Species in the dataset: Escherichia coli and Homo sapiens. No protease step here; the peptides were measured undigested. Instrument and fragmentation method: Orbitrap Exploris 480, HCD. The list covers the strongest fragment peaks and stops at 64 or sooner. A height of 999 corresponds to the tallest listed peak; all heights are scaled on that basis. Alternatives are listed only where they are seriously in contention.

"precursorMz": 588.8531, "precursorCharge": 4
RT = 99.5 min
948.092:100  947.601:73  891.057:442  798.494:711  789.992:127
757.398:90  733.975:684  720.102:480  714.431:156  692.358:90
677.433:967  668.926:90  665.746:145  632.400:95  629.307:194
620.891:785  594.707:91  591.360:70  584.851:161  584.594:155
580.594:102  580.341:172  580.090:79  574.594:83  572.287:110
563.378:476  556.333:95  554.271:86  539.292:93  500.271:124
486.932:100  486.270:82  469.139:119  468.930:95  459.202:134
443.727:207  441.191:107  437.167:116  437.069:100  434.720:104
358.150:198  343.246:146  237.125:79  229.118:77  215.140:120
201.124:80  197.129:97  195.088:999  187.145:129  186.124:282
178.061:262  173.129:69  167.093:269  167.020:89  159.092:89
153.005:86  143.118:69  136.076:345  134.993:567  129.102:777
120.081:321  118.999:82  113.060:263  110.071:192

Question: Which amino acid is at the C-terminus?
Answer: That is leucine or isoleucine (L/I).

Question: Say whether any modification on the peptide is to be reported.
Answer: No modifications to list.

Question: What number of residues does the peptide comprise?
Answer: Length: 20 residues.

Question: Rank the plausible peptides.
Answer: GHYTIGKEIIDLVLDRIRKL
Assignment confidence: very likely, 90%

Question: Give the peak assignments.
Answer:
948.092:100[unassigned]  947.601:73[y16++]  891.057:442[y15++]  798.494:711[y13++]  789.992:127[y13-NH3++]
757.398:90[b7]  733.975:684[y12++]  720.102:480[y18+++]  714.431:156[unassigned]  692.358:90[unassigned]
677.433:967[y11++]  668.926:90[y11-NH3++]  665.746:145[y17+++]  632.400:95[unassigned]  629.307:194[b6]
620.891:785[y10++]  594.707:91[unassigned]  591.360:70[unassigned]  584.851:161[precursor-NH3++++ isotope]  584.594:155[precursor-NH3++++]
580.594:102[unassigned]  580.341:172[unassigned]  580.090:79[unassigned]  574.594:83[y19++++]  572.287:110[b5]
563.378:476[y9++]  556.333:95[unassigned]  554.271:86[b5-H2O]  539.292:93[unassigned]  500.271:124[b9++]
486.932:100[unassigned]  486.270:82[unassigned]  469.139:119[unassigned]  468.930:95[unassigned]  459.202:134[b4]
443.727:207[b8++]  441.191:107[b4-H2O]  437.167:116[unassigned]  437.069:100[unassigned]  434.720:104[b8-H2O++]
358.150:198[b3]  343.246:146[y5++]  237.125:79[unassigned]  229.118:77[internal-ID]  215.140:120[internal-TI]
201.124:80[internal-ID-CO]  197.129:97[internal-TI-H2O]  195.088:999[b2]  187.145:129[internal-TI-CO]  186.124:282[internal-GK]
178.061:262[unassigned]  173.129:69[unassigned]  167.093:269[a2]  167.020:89[unassigned]  159.092:89[unassigned]
153.005:86[unassigned]  143.118:69[unassigned]  136.076:345[imm. Y]  134.993:567[unassigned]  129.102:777[unassigned]
120.081:321[unassigned]  118.999:82[unassigned]  113.060:263[unassigned]  110.071:192[imm. H]